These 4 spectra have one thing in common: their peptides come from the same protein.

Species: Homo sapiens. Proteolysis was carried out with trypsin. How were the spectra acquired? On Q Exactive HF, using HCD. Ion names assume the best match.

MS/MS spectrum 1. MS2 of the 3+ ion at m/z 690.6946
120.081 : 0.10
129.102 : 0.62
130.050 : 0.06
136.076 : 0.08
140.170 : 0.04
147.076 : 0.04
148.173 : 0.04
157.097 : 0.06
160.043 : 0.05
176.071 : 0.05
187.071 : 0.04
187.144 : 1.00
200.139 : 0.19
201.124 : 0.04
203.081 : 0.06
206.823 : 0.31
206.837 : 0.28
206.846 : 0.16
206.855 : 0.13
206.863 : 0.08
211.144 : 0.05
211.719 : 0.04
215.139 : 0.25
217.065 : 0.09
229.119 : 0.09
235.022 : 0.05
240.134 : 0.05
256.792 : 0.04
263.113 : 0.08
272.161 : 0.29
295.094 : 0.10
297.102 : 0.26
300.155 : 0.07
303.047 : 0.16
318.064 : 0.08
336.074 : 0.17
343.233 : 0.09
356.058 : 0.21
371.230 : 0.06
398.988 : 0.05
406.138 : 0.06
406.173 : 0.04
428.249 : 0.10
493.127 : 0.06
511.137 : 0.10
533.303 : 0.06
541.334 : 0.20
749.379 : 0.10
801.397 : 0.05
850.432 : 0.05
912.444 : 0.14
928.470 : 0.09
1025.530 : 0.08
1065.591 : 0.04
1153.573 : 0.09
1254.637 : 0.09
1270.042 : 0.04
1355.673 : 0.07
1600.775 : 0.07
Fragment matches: y4 533.303, y6 +TD 749.379, y7 +Y 912.444, y8 +L 1025.530, y9 +Q 1153.573, y10 +T 1254.637, y11 +T 1355.673, y14 +GST 1600.775, y15 2+ +V 850.432, y17 2+ +GV 928.470, b2 +TL 215.139, b3 +G 272.161, b4 +V 371.230, y1-H2O 129.102, a2 187.144, a4 343.233, imm Y 136.076
Proposed sequence: TLGVVGSTTTQLYTDRTEK (99%)

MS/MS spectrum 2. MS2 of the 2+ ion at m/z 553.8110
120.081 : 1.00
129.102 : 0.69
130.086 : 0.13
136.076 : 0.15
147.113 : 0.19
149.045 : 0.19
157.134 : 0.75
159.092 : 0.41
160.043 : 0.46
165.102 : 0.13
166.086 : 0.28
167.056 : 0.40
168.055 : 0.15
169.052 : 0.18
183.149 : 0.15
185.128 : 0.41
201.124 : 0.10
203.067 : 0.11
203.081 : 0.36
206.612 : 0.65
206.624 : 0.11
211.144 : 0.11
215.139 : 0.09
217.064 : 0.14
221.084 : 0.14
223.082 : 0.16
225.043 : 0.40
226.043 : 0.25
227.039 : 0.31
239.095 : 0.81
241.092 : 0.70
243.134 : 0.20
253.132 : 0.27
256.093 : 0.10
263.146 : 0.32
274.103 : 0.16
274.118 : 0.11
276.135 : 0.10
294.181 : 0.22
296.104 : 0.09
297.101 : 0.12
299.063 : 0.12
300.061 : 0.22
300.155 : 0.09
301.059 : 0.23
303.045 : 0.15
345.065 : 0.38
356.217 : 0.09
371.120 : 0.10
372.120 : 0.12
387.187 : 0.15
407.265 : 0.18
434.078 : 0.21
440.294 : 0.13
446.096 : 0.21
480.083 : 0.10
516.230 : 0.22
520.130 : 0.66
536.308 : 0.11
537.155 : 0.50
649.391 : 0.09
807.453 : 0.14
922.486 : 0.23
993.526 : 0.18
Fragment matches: y1 +K 147.113, y2 +F 294.181, y3 +I 407.265, y4 +E 536.308, y5 +L 649.391, y7 +SA 807.453, y8 +D 922.486, y9 +A 993.526, b2 +LA 185.128, b3 +D 300.155, b4 +S 387.187, y1-H2O 129.102, y1-NH3 130.086, a2 157.134, int ADS-H2O 256.093, int ADS 274.103, int LEI 356.217, imm F 120.081
Proposed sequence: LADSALEIFK (99%)

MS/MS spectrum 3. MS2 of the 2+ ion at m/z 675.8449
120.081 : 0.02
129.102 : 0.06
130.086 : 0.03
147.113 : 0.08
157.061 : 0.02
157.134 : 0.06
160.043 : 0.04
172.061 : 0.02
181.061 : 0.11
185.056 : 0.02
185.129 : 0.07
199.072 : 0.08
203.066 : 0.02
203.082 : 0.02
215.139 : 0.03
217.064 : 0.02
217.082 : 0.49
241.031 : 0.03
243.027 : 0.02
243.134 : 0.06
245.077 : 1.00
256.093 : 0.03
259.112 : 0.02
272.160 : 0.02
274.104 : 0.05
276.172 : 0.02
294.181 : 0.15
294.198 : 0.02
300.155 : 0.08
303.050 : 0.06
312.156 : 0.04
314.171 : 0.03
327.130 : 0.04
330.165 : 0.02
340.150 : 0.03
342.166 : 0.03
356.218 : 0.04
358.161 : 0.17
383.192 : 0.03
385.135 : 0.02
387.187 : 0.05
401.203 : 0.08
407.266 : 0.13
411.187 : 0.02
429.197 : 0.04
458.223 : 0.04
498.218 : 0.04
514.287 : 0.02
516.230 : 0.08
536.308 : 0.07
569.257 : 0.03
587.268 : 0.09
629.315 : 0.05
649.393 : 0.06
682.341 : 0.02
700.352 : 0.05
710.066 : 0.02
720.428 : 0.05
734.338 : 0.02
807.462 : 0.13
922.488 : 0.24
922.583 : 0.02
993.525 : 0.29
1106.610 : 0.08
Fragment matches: y1 +K 147.113, y2 +F 294.181, y3 +I 407.266, y4 +E 536.308, y5 +L 649.393, y6 +A 720.428, y7 +S 807.462, y8 +D 922.488, y9 +A 993.525, y10 +L 1106.610, b2 +DE 245.077, b3 +L 358.161, b4 +A 429.197, y1-H2O 129.102, y1-NH3 130.086, y2-H2O 276.172, b3-H2O 340.150, b4-H2O 411.187, a2 217.082, a3 330.165, a4 401.203, int LA-CO 157.134, int DS-H2O 185.056, int LA 185.129, int DS 203.066, int EL-CO 215.139, int EL 243.134, int ADS-H2O 256.093, int SAL 272.160, int ADS 274.104, int LAD 300.155, int ELA 314.171, int LEI 356.218, int LADS 387.187, imm F 120.081
Proposed sequence: DELADSALEIFK (99%)

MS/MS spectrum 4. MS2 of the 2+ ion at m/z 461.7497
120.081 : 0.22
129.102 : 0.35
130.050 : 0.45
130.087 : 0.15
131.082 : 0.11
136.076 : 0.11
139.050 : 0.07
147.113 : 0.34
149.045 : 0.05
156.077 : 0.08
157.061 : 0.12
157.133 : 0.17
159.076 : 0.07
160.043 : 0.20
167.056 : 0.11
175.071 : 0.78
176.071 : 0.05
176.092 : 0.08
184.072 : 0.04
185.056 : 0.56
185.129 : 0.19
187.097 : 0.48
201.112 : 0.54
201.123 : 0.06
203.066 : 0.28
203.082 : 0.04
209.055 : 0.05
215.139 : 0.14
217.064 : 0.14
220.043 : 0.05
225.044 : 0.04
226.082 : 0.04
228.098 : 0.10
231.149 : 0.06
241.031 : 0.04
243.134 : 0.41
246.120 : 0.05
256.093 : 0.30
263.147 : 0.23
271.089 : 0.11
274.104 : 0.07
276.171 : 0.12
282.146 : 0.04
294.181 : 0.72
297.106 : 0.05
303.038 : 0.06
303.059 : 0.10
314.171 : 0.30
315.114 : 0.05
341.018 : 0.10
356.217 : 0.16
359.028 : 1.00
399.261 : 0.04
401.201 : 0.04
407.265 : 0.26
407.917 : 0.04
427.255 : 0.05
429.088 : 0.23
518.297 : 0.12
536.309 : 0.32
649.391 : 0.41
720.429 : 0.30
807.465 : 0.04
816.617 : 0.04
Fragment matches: y1 +K 147.113, y2 +F 294.181, y3 +I 407.265, y4 +E 536.309, y5 +L 649.391, y6 +A 720.429, y7 +S 807.465, b2 +DS 203.066, b3 +A 274.104, y1-H2O 129.102, y1-NH3 130.087, y2-H2O 276.171, y4-H2O 518.297, b2-H2O 185.056, b3-H2O 256.093, a2 175.071, int SA-CO 131.082, int AL-CO 157.133, int SA 159.076, int AL 185.129, int LE-CO 215.139, int LE 243.134, int ALE 314.171, int LEI 356.217, int SALE 401.201, int ALEI 427.255, imm F 120.081
Proposed sequence: DSALEIFK (99%)

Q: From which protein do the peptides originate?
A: Transforming growth factor-beta-induced protein ig-h3 (TGFBI, Q15582).

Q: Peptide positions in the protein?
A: TLGVVGSTTTQLYTDRTEK (109-127), DELADSALEIFK (644-655), LADSALEIFK (646-655), DSALEIFK (648-655).

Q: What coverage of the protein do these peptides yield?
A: 31 of 683 amino acid residues (5%).